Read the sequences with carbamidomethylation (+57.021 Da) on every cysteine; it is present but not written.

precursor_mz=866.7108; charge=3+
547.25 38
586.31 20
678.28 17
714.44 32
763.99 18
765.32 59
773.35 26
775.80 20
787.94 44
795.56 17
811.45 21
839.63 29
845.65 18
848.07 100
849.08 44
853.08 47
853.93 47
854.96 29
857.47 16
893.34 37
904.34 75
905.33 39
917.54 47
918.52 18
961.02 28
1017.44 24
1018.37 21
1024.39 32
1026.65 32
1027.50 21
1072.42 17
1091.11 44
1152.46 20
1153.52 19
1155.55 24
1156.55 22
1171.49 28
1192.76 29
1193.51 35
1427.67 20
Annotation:
m/z 547.25: y4
m/z 678.28: y5
m/z 765.32: y6
m/z 893.34: y7
m/z 1024.39: y8
m/z 1152.46: y9
m/z 1427.67: y11
m/z 714.44: y11(2+)
m/z 763.99: y12(2+)
m/z 848.07: y14(2+)
m/z 773.35: b6
m/z 904.34: b7
m/z 1072.42: b9
m/z 1171.49: b10
m/z 586.31: b10(2+)
m/z 787.94: b13(2+)
m/z 917.54: b15(2+)
m/z 961.02: b16(2+)
m/z 1026.65: b17(2+)
m/z 1091.11: b18(2+)
m/z 1155.55: b19(2+)
m/z 1017.44: b17-18(2+)
m/z 905.33: b7 isotope
Best match: DHYTQQMPAVFQQMQSMEENR
Est. probability: 99%
PTMs: none
Elemental formula: C108H164N32O37S3
Monoisotopic mass: 2597.1097 Da
Matched intensity: 64%
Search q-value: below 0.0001

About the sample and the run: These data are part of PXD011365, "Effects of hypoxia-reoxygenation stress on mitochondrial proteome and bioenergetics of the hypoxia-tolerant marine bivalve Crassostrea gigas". The biological material was derived from Magallana gigas. Sample conditions: material: gill mitochondria; extract: phosphoprotein-enriched mitochondrial proteins. Proteolysis was carried out with trypsin. Expect fragment mass errors of up to 0.5 m/z.